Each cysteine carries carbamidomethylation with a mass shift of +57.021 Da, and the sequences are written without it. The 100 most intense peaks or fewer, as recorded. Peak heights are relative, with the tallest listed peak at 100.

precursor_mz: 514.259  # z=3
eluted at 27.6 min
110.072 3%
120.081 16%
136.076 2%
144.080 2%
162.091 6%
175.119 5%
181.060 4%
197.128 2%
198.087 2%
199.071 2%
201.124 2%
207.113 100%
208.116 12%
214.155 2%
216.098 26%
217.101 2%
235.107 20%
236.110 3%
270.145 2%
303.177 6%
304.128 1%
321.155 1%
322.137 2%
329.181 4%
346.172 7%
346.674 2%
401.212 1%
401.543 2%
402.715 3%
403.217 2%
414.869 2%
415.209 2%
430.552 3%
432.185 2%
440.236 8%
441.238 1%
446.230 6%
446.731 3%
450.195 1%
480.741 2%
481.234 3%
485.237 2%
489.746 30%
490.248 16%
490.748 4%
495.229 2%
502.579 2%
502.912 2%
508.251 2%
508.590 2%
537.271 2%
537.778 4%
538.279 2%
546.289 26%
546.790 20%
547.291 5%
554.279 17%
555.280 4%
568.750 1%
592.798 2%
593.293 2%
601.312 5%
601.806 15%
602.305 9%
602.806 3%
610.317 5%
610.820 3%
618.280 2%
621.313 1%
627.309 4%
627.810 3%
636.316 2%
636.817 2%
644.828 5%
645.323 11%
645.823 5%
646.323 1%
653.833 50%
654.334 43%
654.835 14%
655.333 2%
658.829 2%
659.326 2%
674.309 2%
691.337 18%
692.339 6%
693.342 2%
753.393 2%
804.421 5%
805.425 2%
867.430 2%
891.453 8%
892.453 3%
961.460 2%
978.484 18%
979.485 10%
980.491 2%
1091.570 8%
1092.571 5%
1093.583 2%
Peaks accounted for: 175.12 y1+; 303.18 y2+; 440.24 y3+; 554.28 y4+; 691.34 y5+; 346.17 y5++; 804.42 y6+; 402.72 y6++; 891.45 y7+; 446.23 y7++; 978.48 y8+; 489.75 y8++; 1091.57 y9+; 546.29 y9++; 610.32 y10++; 653.83 y11++; 235.11 b2+; 322.14 b3+; 450.20 b4+; 674.31 y5-NH3+; 961.46 y8-NH3+; 480.74 y8-H2O++; 481.23 y8-NH3++; 537.78 y9-NH3++; 601.31 y10-H2O++; 601.81 y10-NH3++; 644.83 y11-H2O++; 645.32 y11-NH3++; 304.13 b3-H2O+; 432.19 b4-H2O+; 485.24 b9-H2O++; 207.11 a2+; 508.25 precursor-H2O+++; 198.09 internal SQ-H2O; 201.12 internal IS; 216.10 internal SQ; 329.18 internal SQI; 110.07 immonium H; 120.08 immonium F; 208.12 a2+ isotope; 217.10 internal SQ isotope; 236.11 b2+ isotope; 346.67 y5++ isotope; 403.22 y6++ isotope; 441.24 y3+ isotope; 446.73 y7++ isotope; 490.25 y8++ isotope; 490.75 y8++ 2nd isotope; 508.59 precursor-H2O+++ isotope; 538.28 y9-NH3++ isotope; 546.79 y9++ isotope; 547.29 y9++ 2nd isotope; 555.28 y4+ isotope; 602.31 y10-NH3++ isotope; 602.81 y10-NH3++ 2nd isotope; 610.82 y10++ isotope; 645.82 y11-NH3++ isotope; 646.32 y11-NH3++ 2nd isotope; 654.33 y11++ isotope; 654.84 y11++ 2nd isotope; 655.33 y11++ 3rd isotope; 692.34 y5+ isotope; 693.34 y5+ 2nd isotope; 805.43 y6+ isotope; 892.45 y7+ isotope; 979.49 y8+ isotope; 980.49 y8+ 2nd isotope; 1092.57 y9+ isotope; 1093.58 y9+ 2nd isotope
Leading candidate: SFSQISSLHNHQR
Probability: 0.99
Molecular formula: C65H101N23O21 | Cleavages seen: 11 of 12 | Measured neutral mass: 1539.755 Da | Order not shown by the fragments: S1-F2

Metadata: The sample is from Homo sapiens. Cleavage enzyme: trypsin. Fragmentation technique: HCD.